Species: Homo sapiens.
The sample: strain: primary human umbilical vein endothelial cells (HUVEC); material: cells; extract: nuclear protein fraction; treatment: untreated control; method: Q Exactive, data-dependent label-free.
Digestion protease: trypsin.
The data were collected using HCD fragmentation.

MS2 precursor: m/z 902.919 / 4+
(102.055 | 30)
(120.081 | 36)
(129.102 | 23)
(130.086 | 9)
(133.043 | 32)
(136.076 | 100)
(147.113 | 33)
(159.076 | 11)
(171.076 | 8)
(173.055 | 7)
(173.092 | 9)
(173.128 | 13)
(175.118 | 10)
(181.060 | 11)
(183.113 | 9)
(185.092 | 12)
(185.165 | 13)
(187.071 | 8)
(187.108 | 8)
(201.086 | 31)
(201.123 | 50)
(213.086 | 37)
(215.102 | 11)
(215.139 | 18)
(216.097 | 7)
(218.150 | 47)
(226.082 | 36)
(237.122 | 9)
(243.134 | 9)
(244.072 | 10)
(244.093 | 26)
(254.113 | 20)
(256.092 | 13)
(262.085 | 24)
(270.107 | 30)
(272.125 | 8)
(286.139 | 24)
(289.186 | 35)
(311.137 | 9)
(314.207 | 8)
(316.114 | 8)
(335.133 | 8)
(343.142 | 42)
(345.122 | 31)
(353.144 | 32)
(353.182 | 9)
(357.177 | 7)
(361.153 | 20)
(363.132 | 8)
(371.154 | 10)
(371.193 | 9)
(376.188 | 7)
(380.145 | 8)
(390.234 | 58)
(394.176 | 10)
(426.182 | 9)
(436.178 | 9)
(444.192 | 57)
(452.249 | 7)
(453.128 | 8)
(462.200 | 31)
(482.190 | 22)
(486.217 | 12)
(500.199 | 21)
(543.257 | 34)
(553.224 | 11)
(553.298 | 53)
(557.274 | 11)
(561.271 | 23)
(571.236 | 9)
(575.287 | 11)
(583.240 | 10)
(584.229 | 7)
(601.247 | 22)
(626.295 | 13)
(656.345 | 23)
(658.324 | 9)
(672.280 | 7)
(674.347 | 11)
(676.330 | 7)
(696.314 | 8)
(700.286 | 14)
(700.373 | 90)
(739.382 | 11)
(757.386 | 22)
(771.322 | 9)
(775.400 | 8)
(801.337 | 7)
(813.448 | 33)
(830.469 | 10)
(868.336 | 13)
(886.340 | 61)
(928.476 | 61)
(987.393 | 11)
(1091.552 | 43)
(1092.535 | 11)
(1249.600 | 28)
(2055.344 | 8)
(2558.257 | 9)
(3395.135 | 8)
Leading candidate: VTC(+57.02)TVLTPDGTEAEADVIENEDGTYDIFYTAAK
How sure: firm, 99%
PTMs: carbamidomethylation on C3
Formula: C156H238N36O60S
Calculated monoisotopic mass: 3607.6400 Da
Share of listed intensity explained: 69%
Source protein: Filamin-B (FLNB, O75369)
Position in protein: 1648-1680
Taxon: Homo sapiens
Neutral mass: 3607.647 Da
Residues whose order the peaks leave open: V1-T2, P8-D22, G23-Y25, I27-F28
Peaks accounted for: 102.055 (Imm-E); 120.081 (Imm-F); 129.102 (y1-H2O); 130.086 (y1-NH3); 133.043 (Imm-C(cam)); 136.076 (Imm-Y); 147.113 (y1); 159.076 (int(GT)); 173.055 (int(DG)); 173.092 (int(TA)); 173.128 (a2); 183.113 (b2-H2O); 185.092 (int(PD-CO)); 187.071 (int(AD)); 187.108 (y4-NH3++); 201.086 (int(EA)); 201.123 (b2); 213.086 (int(PD)); 215.102 (int(DV)); 215.139 (int(LT)); 216.097 (int(EN-CO)); 218.150 (y2); 226.082 (int(EN-H2O)); 243.134 (int(IE)); 244.093 (int(EN)); 254.113 (int(AEA-H2O)); 262.085 (int(TC(+57.02))); 270.107 (int(PDG)); 272.125 (int(AEA)); 286.139 (int(ADV)); 289.186 (y3); 311.137 (int(FY)); 314.207 (int(TVL)); 316.114 (int(EAD)); 343.142 (b3-H2O); 345.122 (int(TC(+57.02)T-H2O)); 357.177 (int(IEN)); 361.153 (b3); 363.132 (int(TC(+57.02)T)); 371.154 (int(TPDG)); 376.188 (int(DIF)); 380.145 (int(TYD)); 390.234 (y4); 444.192 (b4-H2O); 462.200 (b4); 486.217 (int(IENE)); 500.199 (int(PDGTE)); 543.257 (b5-H2O); 553.298 (y5); 561.271 (b5); 571.236 (int(PDGTEA)); 656.345 (b6-H2O); 674.347 (b6); 757.386 (b7-H2O); 775.400 (b7); 813.448 (y7); 928.476 (y8); 1249.600 (y11)